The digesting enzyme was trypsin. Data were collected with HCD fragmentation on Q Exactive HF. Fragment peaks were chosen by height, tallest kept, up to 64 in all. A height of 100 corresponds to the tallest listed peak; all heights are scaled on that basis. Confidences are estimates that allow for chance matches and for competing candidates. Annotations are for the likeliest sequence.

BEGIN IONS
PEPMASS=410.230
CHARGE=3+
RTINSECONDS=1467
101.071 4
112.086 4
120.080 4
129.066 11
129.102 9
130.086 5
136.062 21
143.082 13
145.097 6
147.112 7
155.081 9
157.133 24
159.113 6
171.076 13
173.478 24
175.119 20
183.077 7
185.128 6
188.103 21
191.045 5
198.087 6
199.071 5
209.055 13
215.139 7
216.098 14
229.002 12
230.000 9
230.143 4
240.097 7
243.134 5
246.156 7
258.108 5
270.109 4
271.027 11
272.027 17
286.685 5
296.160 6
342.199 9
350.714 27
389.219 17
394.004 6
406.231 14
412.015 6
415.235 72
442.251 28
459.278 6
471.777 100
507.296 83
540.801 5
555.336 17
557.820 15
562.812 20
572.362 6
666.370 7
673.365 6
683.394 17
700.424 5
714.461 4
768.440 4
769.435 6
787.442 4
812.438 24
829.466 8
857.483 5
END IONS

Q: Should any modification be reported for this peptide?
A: No.

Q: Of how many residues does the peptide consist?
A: The peptide has 11 residues.

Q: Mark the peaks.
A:
immonium Q: 101.07
immonium R-17: 112.09
int AI-28: 157.13
y1: 175.12
int AI: 185.13
a2: 188.10
b2-18: 198.09
b2-17: 199.07
int IE-28: 215.14
b2: 216.10
y4^2: 230.14
int EQ-18: 240.10
int IE: 243.13
y2: 246.16
int EQ: 258.11
b3-17: 270.11
y5^2: 286.69
y6-17^2: 342.20
y6^2: 350.71
y7-18^2: 406.23
y7^2: 415.24
y4-17: 442.25
y4: 459.28
y8^2: 471.78
y9^2: 507.30
y5-17: 555.34
y10^2: 557.82
y5: 572.36
y6-17: 683.39
y6: 700.42
y7-17: 812.44
y7: 829.47

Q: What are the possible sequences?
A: {"NTAIEQLGRAR": "99%"}